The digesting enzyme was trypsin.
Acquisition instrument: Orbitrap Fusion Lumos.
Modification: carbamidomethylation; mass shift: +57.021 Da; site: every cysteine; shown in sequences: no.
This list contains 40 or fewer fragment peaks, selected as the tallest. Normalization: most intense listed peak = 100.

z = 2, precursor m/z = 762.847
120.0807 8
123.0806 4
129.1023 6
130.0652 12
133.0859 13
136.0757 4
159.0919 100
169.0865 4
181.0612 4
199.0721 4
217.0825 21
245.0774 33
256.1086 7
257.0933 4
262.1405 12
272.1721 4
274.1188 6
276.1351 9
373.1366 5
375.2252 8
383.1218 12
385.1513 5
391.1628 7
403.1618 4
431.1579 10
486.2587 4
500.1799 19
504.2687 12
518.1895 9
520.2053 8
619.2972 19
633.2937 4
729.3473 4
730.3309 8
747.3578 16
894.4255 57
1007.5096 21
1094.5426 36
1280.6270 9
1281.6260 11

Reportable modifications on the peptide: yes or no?
The answer is no.

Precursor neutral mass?
1523.679 Da. Working: subtract the proton mass 1.00728 from the m/z, then multiply by 2.

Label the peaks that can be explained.
| m/z | ion |
|---|---|
| 120.0807 | F immonium |
| 129.1023 | y1-18 |
| 159.0919 | W immonium |
| 217.0825 | a2 |
| 245.0774 | b2 |
| 256.1086 | int. WS-18 |
| 262.1405 | y2 |
| 274.1188 | int. WS |
| 276.1351 | int. FQ |
| 373.1366 | int. QDE |
| 375.2252 | y3 |
| 391.1628 | int. FQD |
| 403.1618 | a3 |
| 431.1579 | b3 |
| 486.2587 | y4-18 |
| 500.1799 | b4-18 |
| 504.2687 | y4 |
| 518.1895 | b4 |
| 520.2053 | int. FQDE |
| 619.2972 | y5 |
| 729.3473 | y6-18 |
| 730.3309 | y6-17 |
| 747.3578 | y6 |
| 894.4255 | y7 |
| 1007.5096 | y8 |
| 1094.5426 | y9 |
| 1280.6270 | y10 |
| 1281.6260 | y10 M+1 |

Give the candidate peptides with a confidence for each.
1. DEWSIFQDELDK (0.99)